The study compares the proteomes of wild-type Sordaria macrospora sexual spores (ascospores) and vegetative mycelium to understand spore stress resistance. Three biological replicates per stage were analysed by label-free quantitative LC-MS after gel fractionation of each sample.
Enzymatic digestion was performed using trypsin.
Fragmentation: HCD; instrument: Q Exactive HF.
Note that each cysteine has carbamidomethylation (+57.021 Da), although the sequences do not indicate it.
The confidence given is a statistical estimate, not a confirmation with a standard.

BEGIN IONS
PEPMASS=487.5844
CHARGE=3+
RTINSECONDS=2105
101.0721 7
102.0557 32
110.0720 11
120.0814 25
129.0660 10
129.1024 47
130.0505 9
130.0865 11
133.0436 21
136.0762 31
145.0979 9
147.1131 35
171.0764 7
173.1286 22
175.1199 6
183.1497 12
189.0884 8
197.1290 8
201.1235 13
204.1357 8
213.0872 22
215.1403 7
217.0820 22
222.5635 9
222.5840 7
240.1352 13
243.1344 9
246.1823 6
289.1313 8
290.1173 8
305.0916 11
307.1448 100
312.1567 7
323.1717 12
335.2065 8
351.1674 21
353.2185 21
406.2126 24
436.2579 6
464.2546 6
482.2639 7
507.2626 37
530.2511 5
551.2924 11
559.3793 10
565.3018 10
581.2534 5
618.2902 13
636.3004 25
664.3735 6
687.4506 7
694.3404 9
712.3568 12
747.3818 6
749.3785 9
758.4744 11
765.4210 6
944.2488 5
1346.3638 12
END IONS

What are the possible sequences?
[Gln->pyro-Glu]-QKIETELETVCK - very high

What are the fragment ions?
{"imm(Q)": 101.0721, "imm(E)": 102.0557, "y1-H2O": 129.1024, "y1-NH3": 130.0865, "imm(C(cam))": 133.0436, "y1": 147.1131, "internal-TV-CO": 173.1286, "internal-TV": 201.1235, "internal-IE-CO": 215.1403, "b2": 240.1352, "internal-IE": 243.1344, "y2-H2O": 289.1313, "y2-NH3": 290.1173, "y2": 307.1448, "b3-H2O": 335.2065, "b3": 353.2185, "y3": 406.2126, "b4-H2O": 464.2546, "b4": 482.2639, "y4": 507.2626, "b5-H2O": 565.3018, "y5-H2O": 618.2902, "y5": 636.3004, "b6-H2O": 694.3404, "b6": 712.3568, "y6": 749.3785}

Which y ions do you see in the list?
y1, y2, y3, y4, y5 and y6.

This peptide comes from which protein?
14-3-3 domain-containing protein (SMACR_04577, A0A8S9A2I6), residues 67 to 78.